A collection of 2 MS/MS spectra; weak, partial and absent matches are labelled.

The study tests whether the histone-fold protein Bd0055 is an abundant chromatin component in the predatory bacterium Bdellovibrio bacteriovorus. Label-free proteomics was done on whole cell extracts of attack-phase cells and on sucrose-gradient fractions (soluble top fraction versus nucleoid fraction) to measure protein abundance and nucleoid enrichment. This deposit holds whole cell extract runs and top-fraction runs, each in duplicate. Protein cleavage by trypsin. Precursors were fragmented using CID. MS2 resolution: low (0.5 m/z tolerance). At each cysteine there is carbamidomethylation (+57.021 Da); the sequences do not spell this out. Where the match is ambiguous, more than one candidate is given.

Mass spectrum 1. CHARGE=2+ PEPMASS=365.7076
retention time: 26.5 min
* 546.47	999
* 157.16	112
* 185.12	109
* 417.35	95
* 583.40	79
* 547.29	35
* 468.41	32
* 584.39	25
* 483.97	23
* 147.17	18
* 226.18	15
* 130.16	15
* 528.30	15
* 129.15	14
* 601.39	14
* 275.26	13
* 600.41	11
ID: ALEAAGAK 0.50; or ALEAAQK 0.45
What each peak is under the best match:
y1 147.17
y3 275.26
y5 417.35
y6 546.47
b2 185.12
b7 584.39
y1-H2O 129.15
y6-H2O 528.30
a2 157.16
y6 iso1 547.29

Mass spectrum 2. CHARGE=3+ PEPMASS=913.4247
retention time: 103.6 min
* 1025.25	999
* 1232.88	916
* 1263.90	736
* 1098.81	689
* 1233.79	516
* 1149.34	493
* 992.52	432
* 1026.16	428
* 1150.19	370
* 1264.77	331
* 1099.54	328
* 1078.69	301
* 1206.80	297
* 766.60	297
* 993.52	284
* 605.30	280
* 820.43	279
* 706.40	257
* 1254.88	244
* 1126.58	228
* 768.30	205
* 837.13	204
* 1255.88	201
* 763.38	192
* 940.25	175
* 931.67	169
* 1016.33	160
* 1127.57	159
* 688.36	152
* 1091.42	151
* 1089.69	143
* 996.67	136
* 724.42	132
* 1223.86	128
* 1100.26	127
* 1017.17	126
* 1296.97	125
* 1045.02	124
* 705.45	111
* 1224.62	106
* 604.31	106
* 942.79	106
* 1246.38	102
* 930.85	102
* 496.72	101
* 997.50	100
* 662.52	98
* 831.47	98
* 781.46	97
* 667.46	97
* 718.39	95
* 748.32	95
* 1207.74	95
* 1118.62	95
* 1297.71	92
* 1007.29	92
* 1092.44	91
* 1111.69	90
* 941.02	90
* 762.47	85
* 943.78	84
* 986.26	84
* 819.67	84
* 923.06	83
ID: VLNDTFGIEHGTMMTVHSYTNDQK 0.80; or VLNESFGIEHGTMMTVHSYTNDQK 0.20
What each peak is under the best match:
y5 605.30
y6 768.30
y8 992.52
y9 1091.42
y16++ 940.25
y17++ 996.67
y18++ 1025.25
y19++ 1098.81
y20++ 1149.34
y21++ 1206.80
y22++ 1263.90
b10 1126.58
b17++ 942.79
b18++ 986.26
b22++ 1232.88
b23++ 1296.97
y8 iso1 993.52
y9 iso1 1092.44
b10 iso1 1127.57